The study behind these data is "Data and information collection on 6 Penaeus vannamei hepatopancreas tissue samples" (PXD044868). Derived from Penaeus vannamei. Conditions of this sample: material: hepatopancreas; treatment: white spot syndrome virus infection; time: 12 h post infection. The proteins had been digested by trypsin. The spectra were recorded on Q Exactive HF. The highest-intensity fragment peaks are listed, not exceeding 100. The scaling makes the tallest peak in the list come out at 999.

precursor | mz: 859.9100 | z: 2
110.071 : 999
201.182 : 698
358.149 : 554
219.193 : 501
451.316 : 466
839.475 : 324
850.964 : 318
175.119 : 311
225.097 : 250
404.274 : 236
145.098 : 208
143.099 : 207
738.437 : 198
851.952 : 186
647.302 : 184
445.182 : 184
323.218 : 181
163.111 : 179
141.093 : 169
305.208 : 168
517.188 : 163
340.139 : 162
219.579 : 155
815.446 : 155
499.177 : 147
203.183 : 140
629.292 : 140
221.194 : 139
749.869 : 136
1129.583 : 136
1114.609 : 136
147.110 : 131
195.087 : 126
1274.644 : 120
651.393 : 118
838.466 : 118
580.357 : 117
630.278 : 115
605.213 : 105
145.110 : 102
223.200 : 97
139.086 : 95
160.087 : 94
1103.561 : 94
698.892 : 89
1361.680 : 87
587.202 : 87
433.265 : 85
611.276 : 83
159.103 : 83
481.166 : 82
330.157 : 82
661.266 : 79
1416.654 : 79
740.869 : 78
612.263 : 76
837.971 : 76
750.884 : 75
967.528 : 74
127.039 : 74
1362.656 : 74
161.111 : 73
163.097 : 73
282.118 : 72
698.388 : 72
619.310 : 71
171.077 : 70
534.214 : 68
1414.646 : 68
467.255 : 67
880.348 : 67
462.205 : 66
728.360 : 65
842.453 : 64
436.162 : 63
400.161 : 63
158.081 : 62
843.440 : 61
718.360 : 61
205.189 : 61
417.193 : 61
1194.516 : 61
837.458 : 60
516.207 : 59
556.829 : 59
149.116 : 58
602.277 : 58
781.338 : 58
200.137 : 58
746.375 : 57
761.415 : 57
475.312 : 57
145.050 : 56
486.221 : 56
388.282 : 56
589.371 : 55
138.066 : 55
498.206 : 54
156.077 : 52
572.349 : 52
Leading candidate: YGHSC[Carbamidomethyl]FQTSAEK[iTRAQ8plex]
Confidence: very strong
Other candidates: none in contention
Mods: carbamidomethylation on C5 and an iTRAQ 8-plex tag on K12
Theoretical neutral mass: 1717.8037 Da
Intensity explained: 32%
Protein's organism: Penaeus vannamei
Observed mass: 1717.805 Da
Order not shown by the fragments: Y1-G2
Peaks accounted for:
m/z 451.316: y(1)
m/z 580.357: y(2)
m/z 651.393: y(3)
m/z 738.437: y(4)
m/z 839.475: y(5)
m/z 967.528: y(6)
m/z 1114.609: y(7)
m/z 1274.644: y(8)
m/z 1361.680: y(9)
m/z 749.869: y(10)++
m/z 358.149: b(3)
m/z 445.182: b(4)
m/z 605.213: b(5)
m/z 880.348: b(7)
m/z 740.869: y(10)-H2O++
m/z 340.139: b(3)-H2O
m/z 587.202: b(5)-H2O
m/z 330.157: a(3)
m/z 282.118: GHS internal
m/z 436.162: C[Carbamidomethyl]FQ internal
m/z 110.071: H immonium